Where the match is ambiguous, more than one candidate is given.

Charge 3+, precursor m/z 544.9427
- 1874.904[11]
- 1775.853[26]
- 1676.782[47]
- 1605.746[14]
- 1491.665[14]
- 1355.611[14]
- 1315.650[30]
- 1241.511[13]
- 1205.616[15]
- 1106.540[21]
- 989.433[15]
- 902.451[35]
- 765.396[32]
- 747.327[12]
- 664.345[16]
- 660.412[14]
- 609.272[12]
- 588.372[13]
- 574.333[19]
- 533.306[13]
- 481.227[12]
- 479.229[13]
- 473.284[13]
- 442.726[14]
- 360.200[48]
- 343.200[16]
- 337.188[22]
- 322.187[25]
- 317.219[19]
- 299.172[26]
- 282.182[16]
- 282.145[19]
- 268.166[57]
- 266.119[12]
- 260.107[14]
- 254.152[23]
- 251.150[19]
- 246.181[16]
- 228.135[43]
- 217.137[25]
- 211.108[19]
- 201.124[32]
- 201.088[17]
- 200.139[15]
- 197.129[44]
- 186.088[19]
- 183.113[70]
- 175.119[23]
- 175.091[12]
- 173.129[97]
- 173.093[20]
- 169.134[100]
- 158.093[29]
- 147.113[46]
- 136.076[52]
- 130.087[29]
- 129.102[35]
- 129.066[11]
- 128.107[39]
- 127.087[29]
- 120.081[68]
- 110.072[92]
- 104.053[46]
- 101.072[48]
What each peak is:
101.072 → immonium Q
104.053 → immonium M
110.072 → immonium H
120.081 → immonium F
158.093 → y1-NH3
173.093 → a2
175.119 → y1
201.088 → b2
282.145 → b3-H2O
299.172 → AVQ internal
442.726 → y8-H2O 2+
533.306 → y5
664.345 → y6
765.396 → y7
902.451 → y8
1106.540 → y10
1205.616 → y11
1315.650 → y12-H2O
Top hit: EAVQVGFHTMLSSAR
Estimated probability: 0.99
PTMs: none; Formula: C70H113N21O22S; Calculated monoisotopic mass: 1631.8090 Da; Share of listed intensity explained: 31%; Backbone bonds with an ion: 8 of 14; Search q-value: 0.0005; Protein: 6-phospho-beta-glucosidase GmuD (gmuD, O05508); Taxon: Bacillus subtilis

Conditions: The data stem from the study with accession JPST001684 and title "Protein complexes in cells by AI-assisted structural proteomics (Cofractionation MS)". Species sampled: Bacillus subtilis subsp. subtilis str. 168. Sample conditions: strain: 168. Enzyme: trypsin. Instrument | Q Exactive.